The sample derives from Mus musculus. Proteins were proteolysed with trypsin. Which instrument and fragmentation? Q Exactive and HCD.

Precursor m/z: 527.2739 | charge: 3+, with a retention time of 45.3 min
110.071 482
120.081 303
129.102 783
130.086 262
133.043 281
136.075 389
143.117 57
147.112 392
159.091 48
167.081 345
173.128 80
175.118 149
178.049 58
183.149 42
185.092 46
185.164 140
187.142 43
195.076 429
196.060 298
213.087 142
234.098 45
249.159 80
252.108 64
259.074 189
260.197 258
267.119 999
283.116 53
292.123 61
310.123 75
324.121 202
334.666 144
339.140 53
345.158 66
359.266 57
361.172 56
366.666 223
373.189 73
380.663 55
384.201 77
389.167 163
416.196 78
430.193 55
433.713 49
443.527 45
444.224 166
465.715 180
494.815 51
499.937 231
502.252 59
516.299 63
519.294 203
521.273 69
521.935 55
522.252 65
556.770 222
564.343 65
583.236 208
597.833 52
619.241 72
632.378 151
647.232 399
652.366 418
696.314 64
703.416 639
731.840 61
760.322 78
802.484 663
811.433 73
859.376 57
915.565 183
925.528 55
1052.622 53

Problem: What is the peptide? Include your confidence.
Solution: EM[+15.9949]GGHHIVALC[+57.0215]VLK 99%

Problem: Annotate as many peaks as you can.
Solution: imm H at 110.071, y1-H2O at 129.102, y1-NH3 at 130.086, imm C(cam) at 133.043, y1 at 147.112, b2-CH4SO at 213.087, internal GGH at 252.108, b2-H2O at 259.074, y2 at 260.197, b6-H2O 2+ at 324.121, internal ALC[+57.0215] at 345.158, y3 at 359.266, internal LC[+57.0215]V at 373.189, b7-H2O 2+ at 380.663, internal GGHH at 389.167, b8-H2O 2+ at 430.193, internal VALC[+57.0215] at 444.224, b9-H2O 2+ at 465.715, y4 at 519.294, parent-H2O 3+ at 521.273, b10-H2O 2+ at 522.252, y5 at 632.378, b6-H2O at 647.232, y12 2+ at 652.366, y6 at 703.416, b7-H2O at 760.322, y7 at 802.484, y8 at 915.565, y9 at 1052.622